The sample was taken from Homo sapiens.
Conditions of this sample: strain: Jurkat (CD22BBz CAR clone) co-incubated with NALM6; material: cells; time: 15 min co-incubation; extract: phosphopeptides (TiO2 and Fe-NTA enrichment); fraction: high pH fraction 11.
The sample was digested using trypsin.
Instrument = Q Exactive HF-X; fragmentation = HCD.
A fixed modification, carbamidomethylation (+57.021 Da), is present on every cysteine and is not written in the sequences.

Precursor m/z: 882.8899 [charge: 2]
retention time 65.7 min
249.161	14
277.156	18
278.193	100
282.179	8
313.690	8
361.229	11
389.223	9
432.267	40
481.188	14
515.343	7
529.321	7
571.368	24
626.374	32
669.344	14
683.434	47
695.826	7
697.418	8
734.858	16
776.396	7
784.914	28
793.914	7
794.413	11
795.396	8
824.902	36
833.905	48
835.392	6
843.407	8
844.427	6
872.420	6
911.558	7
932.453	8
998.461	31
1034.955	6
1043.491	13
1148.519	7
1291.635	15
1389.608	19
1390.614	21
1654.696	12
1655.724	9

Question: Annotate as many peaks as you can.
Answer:
y(2) 278.193
y(5) 669.344
b(2) 277.156
b(7) 872.420
y(3)-98 361.229
y(5)-98 571.368
y(7)-98 795.396
y(8)-98 932.453
y(10)-98 1148.519
y(12)-98^2+ 695.826
b(9)-98 998.461
b(12)-98 1389.608
a(2) 249.161
precursor-98^2+ 833.905
b(12)-98 isotope 1390.614

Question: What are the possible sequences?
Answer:
#1 IYLESEHGS[+79.9663]PLT[+79.9663]PR[+6.0201], 99%

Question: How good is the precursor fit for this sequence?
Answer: The calculated m/z is 882.8887, so the error is +1.4 ppm.

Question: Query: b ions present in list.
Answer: b2 and b7.

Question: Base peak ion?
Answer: The m/z 278.193 peak is y(2), meaning the last 2 residues (PR), charge 1+.